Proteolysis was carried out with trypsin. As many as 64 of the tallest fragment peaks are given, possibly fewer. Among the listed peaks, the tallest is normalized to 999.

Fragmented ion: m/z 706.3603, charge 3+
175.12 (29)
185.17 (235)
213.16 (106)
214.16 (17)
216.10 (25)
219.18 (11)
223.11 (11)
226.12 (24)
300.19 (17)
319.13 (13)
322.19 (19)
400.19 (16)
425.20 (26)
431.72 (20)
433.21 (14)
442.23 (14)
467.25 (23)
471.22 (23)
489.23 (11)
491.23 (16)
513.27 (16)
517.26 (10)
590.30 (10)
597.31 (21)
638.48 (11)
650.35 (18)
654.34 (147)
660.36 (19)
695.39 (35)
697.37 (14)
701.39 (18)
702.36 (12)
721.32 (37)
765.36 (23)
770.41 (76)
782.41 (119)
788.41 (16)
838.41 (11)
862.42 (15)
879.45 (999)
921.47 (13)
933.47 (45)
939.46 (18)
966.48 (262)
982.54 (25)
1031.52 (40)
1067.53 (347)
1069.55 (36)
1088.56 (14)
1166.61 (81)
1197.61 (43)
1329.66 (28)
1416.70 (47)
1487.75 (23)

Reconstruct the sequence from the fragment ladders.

Precursor m/z 706.3603, charge 3+, neutral mass 2116.059 Da.

y ladder as read from the C-terminus, with water plus a proton (19.018) as the base:
y1 175.12: +156.10 = R
y2 322.19: +147.07 = F
y4 597.31: +275.12 = a gap that could be F + Q, or K + M(+15.99)
y5 654.34: +57.03 = G
y6 782.41: +128.07 = Q
y7 879.45: +97.04 = P
y8 966.48: +87.03 = S
y9 1067.53: +101.05 = T
y10 1166.61: +99.08 = V
y11 1329.66: +163.05 = Y
y12 1416.70: +87.04 = S
y13 1487.75: +71.05 = A
The whole peptide (MH+) lies 629.32 above the last y ion, matching a stretch of undetermined residues

b series read N-terminus first; origin at a proton (1.007):
b2 213.16: +212.15 = a gap that could be L/I + V
b3 300.19: +87.03 = S
b? 701.39: +401.20 = a stretch of undetermined residues
b? 788.41: +87.02 = S

Joining the ladders at b 300.19 and y 1487.75: 330.13 = a stretch of undetermined residues

That gives {212.15}S{330.13}ASYVTSPQG{275.12}FR; these steps do not settle the rest.

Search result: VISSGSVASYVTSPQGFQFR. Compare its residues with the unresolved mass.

VI accounts for the 212.15 gap (calc. 212.152).
SGSV accounts for the 330.13 gap (calc. 330.154).
FQ accounts for the 275.12 gap (calc. 275.127).
Peptide mass: 2116.059 Da (calculated).

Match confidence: very strong, 99%
Fragment annotation: 175.12 y1; 322.19 y2; 597.31 y4; 654.34 y5; 782.41 y6; 879.45 y7; 966.48 y8; 1067.53 y9; 1166.61 y10; 1329.66 y11; 1416.70 y12; 1487.75 y13; 213.16 b2; 300.19 b3; 701.39 b8; 788.41 b9; 433.21 y3-17; 765.36 y6-17; 862.42 y7-17; 431.72 y7-17(2+); 513.27 b6-18; 770.41 b9-18; 933.47 b10-18; 185.17 a2; 226.12 internal PQ; 319.13 internal SSGS